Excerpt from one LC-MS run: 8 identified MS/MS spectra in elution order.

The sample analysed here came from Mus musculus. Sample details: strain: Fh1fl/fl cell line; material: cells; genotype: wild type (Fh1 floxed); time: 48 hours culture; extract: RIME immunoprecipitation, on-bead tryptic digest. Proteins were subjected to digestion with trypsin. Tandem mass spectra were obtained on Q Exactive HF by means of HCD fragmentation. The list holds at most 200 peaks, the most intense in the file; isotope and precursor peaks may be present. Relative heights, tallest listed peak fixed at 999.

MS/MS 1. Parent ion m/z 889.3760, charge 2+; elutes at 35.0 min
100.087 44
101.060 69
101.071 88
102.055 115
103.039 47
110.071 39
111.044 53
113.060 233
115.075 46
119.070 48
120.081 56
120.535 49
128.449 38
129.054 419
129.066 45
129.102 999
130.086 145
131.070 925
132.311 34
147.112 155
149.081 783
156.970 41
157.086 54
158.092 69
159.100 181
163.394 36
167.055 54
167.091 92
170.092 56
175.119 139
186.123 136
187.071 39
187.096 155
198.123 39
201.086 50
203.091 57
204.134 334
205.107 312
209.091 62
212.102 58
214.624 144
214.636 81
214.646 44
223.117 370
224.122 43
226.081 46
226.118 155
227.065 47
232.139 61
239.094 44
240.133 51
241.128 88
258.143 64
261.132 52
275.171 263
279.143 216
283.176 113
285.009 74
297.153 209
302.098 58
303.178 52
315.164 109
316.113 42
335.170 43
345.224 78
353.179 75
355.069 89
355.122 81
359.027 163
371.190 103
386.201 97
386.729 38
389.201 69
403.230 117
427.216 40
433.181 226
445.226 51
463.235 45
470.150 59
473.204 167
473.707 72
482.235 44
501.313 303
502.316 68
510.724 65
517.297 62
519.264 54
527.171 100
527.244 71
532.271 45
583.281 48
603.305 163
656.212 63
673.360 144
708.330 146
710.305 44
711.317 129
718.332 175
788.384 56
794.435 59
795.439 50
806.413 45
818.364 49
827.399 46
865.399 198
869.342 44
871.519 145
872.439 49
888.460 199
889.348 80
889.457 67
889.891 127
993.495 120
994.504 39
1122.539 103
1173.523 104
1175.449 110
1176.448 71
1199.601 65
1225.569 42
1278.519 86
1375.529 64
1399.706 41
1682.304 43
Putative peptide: [Gln->pyro-Glu]-QNEDGEEKFDAEQAGK (99%)
Calculated monoisotopic mass: 1776.7439 Da | Intensity explained: 28% | Bond coverage: 14 of 15 | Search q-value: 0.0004
Matched peaks:
mz,ion
101.071,immonium Q
102.055,immonium E
120.081,immonium F
129.102,y1-H2O
130.086,y1-NH3
147.112,y1
186.123,y2-H2O
204.134,y2
226.081,b2
258.143,y3-NH3
275.171,y3
355.122,b3
386.201,y4-NH3
403.230,y4
470.150,b4
527.171,b5
532.271,y5
603.305,y6
656.212,b6
718.332,y7
865.399,y8
993.495,y9
994.504,y9 isotope
1122.539,y10
1175.449,b10
1176.448,b10 isotope
1375.529,b12

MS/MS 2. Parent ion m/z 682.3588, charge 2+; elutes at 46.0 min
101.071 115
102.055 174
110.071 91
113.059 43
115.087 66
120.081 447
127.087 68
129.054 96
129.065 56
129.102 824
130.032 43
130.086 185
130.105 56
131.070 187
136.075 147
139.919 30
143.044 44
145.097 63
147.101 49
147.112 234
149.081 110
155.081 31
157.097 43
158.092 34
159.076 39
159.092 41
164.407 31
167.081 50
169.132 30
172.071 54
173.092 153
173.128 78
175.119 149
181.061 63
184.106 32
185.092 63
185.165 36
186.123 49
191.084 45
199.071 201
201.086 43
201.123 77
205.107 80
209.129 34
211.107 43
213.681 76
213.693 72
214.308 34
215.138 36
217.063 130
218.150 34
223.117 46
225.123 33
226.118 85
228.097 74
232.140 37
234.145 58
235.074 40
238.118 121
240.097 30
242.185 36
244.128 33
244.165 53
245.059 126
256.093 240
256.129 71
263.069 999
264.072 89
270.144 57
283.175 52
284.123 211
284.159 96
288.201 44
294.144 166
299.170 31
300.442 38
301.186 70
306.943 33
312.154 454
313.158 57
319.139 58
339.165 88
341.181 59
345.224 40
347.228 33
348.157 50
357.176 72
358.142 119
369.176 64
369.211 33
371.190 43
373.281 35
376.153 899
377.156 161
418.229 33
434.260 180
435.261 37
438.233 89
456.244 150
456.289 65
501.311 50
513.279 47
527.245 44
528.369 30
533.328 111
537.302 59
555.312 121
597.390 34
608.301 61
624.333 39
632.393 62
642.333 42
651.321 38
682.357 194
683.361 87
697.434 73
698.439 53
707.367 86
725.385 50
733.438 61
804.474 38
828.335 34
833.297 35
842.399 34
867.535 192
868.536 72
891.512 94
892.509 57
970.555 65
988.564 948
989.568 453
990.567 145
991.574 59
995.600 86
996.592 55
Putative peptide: M[Oxidation]DLPSATVVSTVK (99%)
Calculated monoisotopic mass: 1362.7065 Da | Intensity explained: 52% | Bond coverage: 10 of 12 | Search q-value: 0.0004
Matched peaks:
mz,ion
129.102,y1-H2O
130.086,y1-NH3
130.105,y1-H2O isotope
147.112,y1
199.071,b2-CH4SO
235.074,a2
238.118,internal PSA-H2O
245.059,b2-H2O
256.129,internal PSA
263.069,b2
264.072,b2 isotope
312.154,b3-CH4SO
313.158,b3-CH4SO isotope
347.228,y3
348.157,a3
357.176,internal PSAT
358.142,b3-H2O
369.211,internal LPSA
376.153,b3
377.156,b3 isotope
434.260,y4
435.261,y4 isotope
456.244,internal PSATV
533.328,y5
555.312,internal PSATVV
632.393,y6
682.357,parent++
733.438,y7
804.474,y8
891.512,y9
892.509,y9 isotope
970.555,y10-H2O
988.564,y10
989.568,y10 isotope
990.567,y10 2nd isotope
991.574,y10 3rd isotope

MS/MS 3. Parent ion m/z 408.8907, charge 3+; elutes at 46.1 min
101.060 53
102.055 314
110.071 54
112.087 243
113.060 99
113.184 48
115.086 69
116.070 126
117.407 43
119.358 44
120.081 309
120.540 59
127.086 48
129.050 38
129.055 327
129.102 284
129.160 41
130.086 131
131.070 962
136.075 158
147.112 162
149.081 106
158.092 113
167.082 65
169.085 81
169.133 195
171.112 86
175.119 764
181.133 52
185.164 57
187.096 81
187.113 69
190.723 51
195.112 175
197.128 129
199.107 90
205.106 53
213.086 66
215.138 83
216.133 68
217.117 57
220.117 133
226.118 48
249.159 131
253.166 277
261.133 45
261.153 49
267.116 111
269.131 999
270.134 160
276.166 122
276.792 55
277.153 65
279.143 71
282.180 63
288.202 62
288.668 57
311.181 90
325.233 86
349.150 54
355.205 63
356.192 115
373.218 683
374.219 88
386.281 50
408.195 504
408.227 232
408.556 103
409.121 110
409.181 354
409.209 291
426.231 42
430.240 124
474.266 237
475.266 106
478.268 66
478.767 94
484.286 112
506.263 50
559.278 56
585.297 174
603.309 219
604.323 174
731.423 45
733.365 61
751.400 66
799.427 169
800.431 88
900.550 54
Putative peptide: YIFVEVTPTR (90%) / YIFVVETPTR (5%)
The order of two neighbouring residues is in doubt.
Calculated monoisotopic mass: 1223.6550 Da | Intensity explained: 27% | Bond coverage: 5 of 9 | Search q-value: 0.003
Matched peaks, taking the likeliest candidate:
mz,ion
102.055,immonium E
112.087,immonium R-NH3
120.081,immonium F
136.075,immonium Y
158.092,y1-NH3
175.119,y1
187.113,y3++
249.159,a2
276.166,y2
277.153,b2
355.205,y3-H2O
356.192,y3-NH3
373.218,y3
374.219,y3 isotope
474.266,y4
475.266,y4 isotope
751.400,b6

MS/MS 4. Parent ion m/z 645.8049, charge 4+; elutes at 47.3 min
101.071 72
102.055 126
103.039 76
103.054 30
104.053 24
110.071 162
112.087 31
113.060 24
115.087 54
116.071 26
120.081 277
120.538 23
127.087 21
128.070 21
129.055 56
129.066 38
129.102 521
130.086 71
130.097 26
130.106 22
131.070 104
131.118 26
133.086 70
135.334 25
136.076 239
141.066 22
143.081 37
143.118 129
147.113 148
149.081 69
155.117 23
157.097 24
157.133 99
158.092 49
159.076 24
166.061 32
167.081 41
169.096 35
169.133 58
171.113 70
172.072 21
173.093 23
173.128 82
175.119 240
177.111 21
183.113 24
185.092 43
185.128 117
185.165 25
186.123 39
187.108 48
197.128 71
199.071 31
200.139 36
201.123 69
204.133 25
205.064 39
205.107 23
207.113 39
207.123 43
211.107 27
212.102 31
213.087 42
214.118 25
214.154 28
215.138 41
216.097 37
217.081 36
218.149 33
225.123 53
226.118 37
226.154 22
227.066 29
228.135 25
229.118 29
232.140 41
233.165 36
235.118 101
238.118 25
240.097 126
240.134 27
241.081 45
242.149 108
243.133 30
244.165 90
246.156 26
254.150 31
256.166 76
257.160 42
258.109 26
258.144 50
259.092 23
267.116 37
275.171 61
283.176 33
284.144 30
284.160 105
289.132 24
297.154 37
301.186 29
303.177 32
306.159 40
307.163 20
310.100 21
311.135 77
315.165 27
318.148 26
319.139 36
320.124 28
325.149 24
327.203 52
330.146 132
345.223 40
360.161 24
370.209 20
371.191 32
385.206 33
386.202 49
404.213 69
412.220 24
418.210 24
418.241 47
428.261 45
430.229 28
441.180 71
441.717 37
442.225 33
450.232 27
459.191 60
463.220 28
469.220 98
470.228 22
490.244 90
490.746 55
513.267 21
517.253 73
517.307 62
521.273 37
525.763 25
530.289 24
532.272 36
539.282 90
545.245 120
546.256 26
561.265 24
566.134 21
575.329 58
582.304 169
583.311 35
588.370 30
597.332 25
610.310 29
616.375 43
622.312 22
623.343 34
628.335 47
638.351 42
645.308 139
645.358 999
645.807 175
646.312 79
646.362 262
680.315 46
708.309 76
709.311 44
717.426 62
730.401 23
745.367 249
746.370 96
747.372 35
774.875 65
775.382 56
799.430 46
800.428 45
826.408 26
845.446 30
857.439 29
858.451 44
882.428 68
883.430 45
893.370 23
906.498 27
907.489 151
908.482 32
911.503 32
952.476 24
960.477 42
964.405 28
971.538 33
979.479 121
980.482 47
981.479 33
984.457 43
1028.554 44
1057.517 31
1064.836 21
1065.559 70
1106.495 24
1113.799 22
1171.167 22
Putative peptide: AVPVSPSAVEEDEDEDGHTVVATAR (90%)
Calculated monoisotopic mass: 2579.1987 Da | Intensity explained: 11% | Bond coverage: 9 of 24 | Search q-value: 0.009
Matched peaks:
mz,ion
102.055,immonium E
110.071,immonium H
112.087,immonium R-NH3
143.118,a2
158.092,y1-NH3
171.113,b2
175.119,y1
246.156,y2
418.241,y4
517.307,y5
616.375,y6
638.351,b7
645.807,parent++++
717.426,y7
911.503,y9

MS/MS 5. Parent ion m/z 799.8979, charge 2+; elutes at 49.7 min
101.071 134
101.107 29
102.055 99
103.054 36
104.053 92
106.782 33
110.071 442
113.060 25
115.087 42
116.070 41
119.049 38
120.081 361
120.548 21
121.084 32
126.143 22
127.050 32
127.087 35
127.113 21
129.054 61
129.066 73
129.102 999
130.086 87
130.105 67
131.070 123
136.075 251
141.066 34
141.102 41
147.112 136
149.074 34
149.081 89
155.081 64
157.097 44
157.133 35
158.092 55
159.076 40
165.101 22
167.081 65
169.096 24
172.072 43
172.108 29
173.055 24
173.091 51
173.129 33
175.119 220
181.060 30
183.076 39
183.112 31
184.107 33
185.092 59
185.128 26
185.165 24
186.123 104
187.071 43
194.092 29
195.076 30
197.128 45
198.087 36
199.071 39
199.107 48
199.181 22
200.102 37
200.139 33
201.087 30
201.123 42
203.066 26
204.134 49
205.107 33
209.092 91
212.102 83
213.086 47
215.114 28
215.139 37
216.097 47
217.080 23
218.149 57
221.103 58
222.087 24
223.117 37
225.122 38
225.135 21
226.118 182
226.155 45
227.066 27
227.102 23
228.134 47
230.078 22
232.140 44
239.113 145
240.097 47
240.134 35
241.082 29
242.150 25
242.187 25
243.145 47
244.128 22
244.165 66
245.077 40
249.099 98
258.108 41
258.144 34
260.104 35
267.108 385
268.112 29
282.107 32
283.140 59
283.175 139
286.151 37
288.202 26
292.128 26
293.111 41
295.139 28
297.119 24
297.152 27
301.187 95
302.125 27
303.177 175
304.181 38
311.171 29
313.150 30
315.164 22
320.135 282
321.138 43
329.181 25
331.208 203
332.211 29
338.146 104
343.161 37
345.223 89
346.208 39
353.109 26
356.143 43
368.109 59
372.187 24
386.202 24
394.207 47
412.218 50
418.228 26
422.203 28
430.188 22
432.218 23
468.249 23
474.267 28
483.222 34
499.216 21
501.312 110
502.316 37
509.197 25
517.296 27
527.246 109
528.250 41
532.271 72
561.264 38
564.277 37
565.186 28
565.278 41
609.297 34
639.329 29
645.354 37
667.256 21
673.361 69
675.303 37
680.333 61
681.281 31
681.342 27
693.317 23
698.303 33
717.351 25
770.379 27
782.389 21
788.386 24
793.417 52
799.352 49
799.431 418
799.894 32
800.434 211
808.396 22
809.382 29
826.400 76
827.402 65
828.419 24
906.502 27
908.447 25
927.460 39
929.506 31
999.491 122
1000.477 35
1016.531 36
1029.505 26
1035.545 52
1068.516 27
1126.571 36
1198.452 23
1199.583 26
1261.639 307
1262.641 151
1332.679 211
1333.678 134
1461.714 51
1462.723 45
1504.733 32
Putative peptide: HEAPEELLAYDGVR (90%)
Calculated monoisotopic mass: 1597.7736 Da | Intensity explained: 28% | Bond coverage: 10 of 13 | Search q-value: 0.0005
Matched peaks:
mz,ion
102.055,immonium E
110.071,immonium H
136.075,immonium Y
158.092,y1-NH3
175.119,y1
239.113,a2
249.099,b2-H2O
267.108,b2
268.112,b2 isotope
320.135,b3-H2O
321.138,b3-H2O isotope
331.208,y3
332.211,y3 isotope
338.146,b3
356.143,internal PEE
609.297,y5
680.333,y6
681.342,y6 isotope
793.417,y7
799.894,parent++
906.502,y8
1035.545,y9
1261.639,y11
1262.641,y11 isotope
1332.679,y12
1333.678,y12 isotope
1461.714,y13
1462.723,y13 isotope

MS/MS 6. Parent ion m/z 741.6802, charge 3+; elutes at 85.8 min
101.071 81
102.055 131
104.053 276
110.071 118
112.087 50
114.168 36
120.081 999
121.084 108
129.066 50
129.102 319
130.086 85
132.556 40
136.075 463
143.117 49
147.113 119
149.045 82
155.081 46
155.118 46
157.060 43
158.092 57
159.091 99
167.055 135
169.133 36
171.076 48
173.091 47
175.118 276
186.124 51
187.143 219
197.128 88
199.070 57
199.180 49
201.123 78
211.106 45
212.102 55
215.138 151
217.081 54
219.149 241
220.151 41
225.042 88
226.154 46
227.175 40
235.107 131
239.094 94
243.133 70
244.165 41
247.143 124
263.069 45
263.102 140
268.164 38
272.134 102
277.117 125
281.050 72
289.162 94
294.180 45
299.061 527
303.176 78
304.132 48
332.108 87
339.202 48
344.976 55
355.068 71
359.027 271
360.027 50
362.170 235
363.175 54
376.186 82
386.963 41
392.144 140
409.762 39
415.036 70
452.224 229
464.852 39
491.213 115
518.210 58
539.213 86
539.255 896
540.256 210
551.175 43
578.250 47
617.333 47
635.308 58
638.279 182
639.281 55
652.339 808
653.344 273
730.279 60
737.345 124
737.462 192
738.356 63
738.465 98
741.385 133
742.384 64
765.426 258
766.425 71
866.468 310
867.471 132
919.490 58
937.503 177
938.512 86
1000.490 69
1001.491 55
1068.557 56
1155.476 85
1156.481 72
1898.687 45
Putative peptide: VFDFEVSSEDMATLLSYNR (99%)
Calculated monoisotopic mass: 2222.0201 Da | Intensity explained: 68% | Bond coverage: 13 of 18 | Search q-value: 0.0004
Matched peaks:
mz,ion
102.055,immonium E
104.053,immonium M
112.087,immonium R-NH3
120.081,immonium F
121.084,immonium F isotope
136.075,immonium Y
155.081,internal AT-H2O
158.092,y1-NH3
173.091,internal AT
175.118,y1
187.143,internal TL-CO
197.128,internal TL-H2O
199.070,internal SE-H2O
199.180,internal LL-CO
201.123,internal LS
215.138,internal TL
217.081,internal SE
219.149,a2
220.151,a2 isotope
227.175,internal LL
235.107,internal FD-CO
247.143,b2
263.102,internal FD
272.134,y2-NH3
277.117,internal FE
289.162,y2
304.132,internal MAT
332.108,internal SED
362.170,b3
363.175,b3 isotope
376.186,internal FEV
392.144,internal DFE
452.224,y3
491.213,internal DFEV
539.213,internal FDFE
539.255,y4
540.256,y4 isotope
635.308,y5-NH3
638.279,b5
639.281,b5 isotope
652.339,y5
653.344,y5 isotope
737.345,b6
765.426,y6
766.425,y6 isotope
866.468,y7
867.471,y7 isotope
919.490,y8-H2O
937.503,y8
938.512,y8 isotope
1068.557,y9
1155.476,b10
1156.481,b10 isotope

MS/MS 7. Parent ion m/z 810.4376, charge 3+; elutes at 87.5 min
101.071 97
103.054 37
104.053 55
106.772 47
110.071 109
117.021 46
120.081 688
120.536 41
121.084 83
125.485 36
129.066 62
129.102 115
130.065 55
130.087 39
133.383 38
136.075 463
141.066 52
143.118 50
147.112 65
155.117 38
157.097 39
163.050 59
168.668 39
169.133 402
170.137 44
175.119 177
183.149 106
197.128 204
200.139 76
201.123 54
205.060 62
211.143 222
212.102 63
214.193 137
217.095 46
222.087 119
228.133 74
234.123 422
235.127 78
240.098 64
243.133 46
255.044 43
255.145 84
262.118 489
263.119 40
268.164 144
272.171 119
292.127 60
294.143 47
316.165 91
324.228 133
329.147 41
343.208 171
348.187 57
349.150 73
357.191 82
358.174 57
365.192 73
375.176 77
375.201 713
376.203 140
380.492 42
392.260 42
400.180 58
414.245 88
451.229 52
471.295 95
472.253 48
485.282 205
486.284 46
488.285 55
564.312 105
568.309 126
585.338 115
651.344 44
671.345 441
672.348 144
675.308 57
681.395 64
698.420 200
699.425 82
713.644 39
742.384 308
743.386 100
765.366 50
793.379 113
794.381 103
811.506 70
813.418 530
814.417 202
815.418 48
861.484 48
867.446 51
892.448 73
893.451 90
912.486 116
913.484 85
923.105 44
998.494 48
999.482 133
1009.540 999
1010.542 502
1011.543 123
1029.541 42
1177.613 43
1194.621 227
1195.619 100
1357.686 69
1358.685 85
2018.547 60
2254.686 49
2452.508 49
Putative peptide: NFLPILFNLYGQPVAAGEAAAPR (99%)
Calculated monoisotopic mass: 2428.2903 Da | Intensity explained: 75% | Bond coverage: 17 of 22 | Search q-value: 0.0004
Matched peaks:
mz,ion
101.071,immonium Q
120.081,immonium F
121.084,immonium F isotope
129.066,internal AG
136.075,immonium Y
169.133,internal PV-CO
170.137,internal PV-CO isotope
175.119,y1
183.149,internal LP-CO
197.128,internal PV
200.139,internal NL-CO
211.143,internal LP
228.133,internal NL
234.123,a2
235.127,a2 isotope
255.145,y2-NH3
262.118,b2
263.119,b2 isotope
268.164,internal PVA
272.171,y2
324.228,internal LPI
329.147,internal AAGE
343.208,y3
349.150,internal YGQ
357.191,b3-H2O
358.174,b3-NH3
375.201,b3
376.203,b3 isotope
414.245,y4
471.295,internal FLPI
472.253,b4
485.282,y5
486.284,y5 isotope
488.285,internal ILFN
568.309,b5-NH3
585.338,b5
671.345,y7
672.348,y7 isotope
681.395,b6-NH3
698.420,b6
699.425,b6 isotope
742.384,y8
743.386,y8 isotope
813.418,y9
814.417,y9 isotope
815.418,y9 2nd isotope
912.486,y10
913.484,y10 isotope
1009.540,y11
1010.542,y11 isotope
1011.543,y11 2nd isotope
1194.621,y13
1195.619,y13 isotope
1357.686,y14
1358.685,y14 isotope

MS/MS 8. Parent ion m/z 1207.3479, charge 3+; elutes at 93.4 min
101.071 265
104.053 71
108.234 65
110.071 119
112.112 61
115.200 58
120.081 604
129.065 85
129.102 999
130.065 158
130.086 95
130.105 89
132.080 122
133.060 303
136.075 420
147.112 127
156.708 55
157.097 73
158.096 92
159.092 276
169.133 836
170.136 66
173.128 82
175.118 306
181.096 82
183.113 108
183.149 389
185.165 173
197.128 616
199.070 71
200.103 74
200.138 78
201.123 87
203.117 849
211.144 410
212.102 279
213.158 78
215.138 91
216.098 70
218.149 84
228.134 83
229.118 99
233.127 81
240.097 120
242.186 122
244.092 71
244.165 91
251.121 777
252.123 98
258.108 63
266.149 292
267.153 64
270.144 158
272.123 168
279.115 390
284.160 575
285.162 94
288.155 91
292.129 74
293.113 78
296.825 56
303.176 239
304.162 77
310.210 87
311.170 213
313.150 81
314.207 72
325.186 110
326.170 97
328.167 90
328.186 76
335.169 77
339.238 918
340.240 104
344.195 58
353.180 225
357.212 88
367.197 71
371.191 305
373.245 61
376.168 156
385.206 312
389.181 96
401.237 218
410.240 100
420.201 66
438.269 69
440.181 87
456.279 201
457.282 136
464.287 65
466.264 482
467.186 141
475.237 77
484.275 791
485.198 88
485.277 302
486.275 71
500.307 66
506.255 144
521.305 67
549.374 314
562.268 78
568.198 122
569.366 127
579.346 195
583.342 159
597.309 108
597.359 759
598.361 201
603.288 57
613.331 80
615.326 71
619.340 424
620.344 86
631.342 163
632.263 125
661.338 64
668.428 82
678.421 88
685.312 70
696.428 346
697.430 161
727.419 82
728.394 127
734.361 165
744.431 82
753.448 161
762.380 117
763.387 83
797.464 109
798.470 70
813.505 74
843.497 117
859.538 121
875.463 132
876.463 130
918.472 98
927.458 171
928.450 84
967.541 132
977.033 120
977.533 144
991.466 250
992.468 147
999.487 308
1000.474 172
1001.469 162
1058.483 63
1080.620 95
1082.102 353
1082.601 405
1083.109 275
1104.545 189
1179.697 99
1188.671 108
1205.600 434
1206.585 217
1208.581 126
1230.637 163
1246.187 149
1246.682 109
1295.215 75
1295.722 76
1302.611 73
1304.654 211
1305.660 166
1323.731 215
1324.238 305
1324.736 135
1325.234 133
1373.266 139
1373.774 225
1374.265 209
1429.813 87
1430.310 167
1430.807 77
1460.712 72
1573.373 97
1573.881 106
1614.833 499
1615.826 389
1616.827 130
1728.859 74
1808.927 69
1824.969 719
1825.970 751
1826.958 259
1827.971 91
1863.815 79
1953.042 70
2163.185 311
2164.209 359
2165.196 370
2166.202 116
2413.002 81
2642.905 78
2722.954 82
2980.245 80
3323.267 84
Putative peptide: FMPVSSLIVGVDLVPIKPLPNVVTLQEDITTER (90%)
Calculated monoisotopic mass: 3618.9947 Da | Intensity explained: 50% | Bond coverage: 21 of 32 | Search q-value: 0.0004
Matched peaks:
mz,ion
101.071,immonium Q
104.053,immonium M
120.081,immonium F
175.118,y1
251.121,a2
252.123,a2 isotope
266.149,internal PVS-H2O
267.153,internal PVS-H2O isotope
270.144,internal SSL-H2O
272.123,internal GVD
279.115,b2
284.160,internal PVS
285.162,internal PVS isotope
288.155,internal SSL
304.162,y2
310.210,internal LVP
311.170,internal PNV
314.207,internal SLI
325.186,internal LPN
328.167,internal MPV
328.186,internal VDL
339.238,internal PIK
340.240,internal PIK isotope
353.180,internal LQE-H2O
371.191,internal LQE
376.168,b3
385.206,internal GVDL
401.237,internal SSLI
410.240,internal PNVV
475.237,b4
484.275,internal PVSSL
485.277,internal PVSSL isotope
506.255,y4
521.305,internal PLPNV
549.374,internal PIKPL
562.268,b5
597.359,internal PVSSLI
598.361,internal PVSSLI isotope
619.340,y5
620.344,y5 isotope
734.361,y6
762.380,b7
763.387,b7 isotope
875.463,b8
876.463,b8 isotope
977.033,y17++
977.533,y17++ isotope
991.466,y8
992.468,y8 isotope
1082.102,y19++
1082.601,y19++ isotope
1083.109,y19++ 2nd isotope
1104.545,y9
1205.600,y10
1295.215,y23++
1295.722,y23++ isotope
1304.654,y11
1305.660,y11 isotope
1323.731,y24++
1324.238,y24++ isotope
1324.736,y24++ 2nd isotope
1325.234,y24++ 3rd isotope
1373.266,y25++
1373.774,y25++ isotope
1374.265,y25++ 2nd isotope
1429.813,y26++
1430.310,y26++ isotope
1430.807,y26++ 2nd isotope
1573.373,y29++
1573.881,y29++ isotope
1614.833,y14
1615.826,y14 isotope
1616.827,y14 2nd isotope
1824.969,y16
1825.970,y16 isotope
1953.042,y17
2163.185,y19